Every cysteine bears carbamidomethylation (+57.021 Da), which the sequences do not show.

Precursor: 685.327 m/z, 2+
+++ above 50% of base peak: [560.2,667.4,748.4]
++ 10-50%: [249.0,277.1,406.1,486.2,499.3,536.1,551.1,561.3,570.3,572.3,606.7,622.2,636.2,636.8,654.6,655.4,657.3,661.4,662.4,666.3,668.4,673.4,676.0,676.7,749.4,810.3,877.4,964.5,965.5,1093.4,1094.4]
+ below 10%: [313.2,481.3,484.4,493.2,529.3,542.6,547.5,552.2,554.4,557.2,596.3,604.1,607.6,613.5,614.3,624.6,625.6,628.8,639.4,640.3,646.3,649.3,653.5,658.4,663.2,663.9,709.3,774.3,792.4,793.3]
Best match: LYESESTPNTTK, probability 99%
Chemical formula: C58H92N14O24; Share of listed intensity explained: 44%; Backbone bonds with an ion: 7 of 11; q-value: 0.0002; From protein: YEATS domain-containing protein (CHLRE_06g284050v5, A8J266); Observed mass: 1368.639 Da; Residues the ladder does not order: P8-K12
Annotation:
  560.2 y5+
  661.4 y6+
  748.4 y7+
  877.4 y8+
  964.5 y9+
  1093.4 y10+
  547.5 y10++
  628.8 y11++
  277.1 b2+
  406.1 b3+
  493.2 b4+
  622.2 b5+
  709.3 b6+
  810.3 b7+
  792.4 b7-H2O+
  249.0 a2+
  676.0 precursor-H2O++
  561.3 y5+ isotope
  749.4 y7+ isotope
  793.3 b7-H2O+ isotope
  965.5 y9+ isotope
  1094.4 y10+ isotope

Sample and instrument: The analysed material came from Chlamydomonas reinhardtii. Sample conditions: run type: fraction series; strain: UTEX 2337 (cell wall-less); material: whole cells; extract: nuclear extract (CelLytic PN kit); method: size exclusion fractionation (BioSep-SEC-s4000), Orbitrap Fusion; fraction: 14. Digestion of the proteins employed trypsin. The fragment scans are low resolution (about ±0.5 m/z).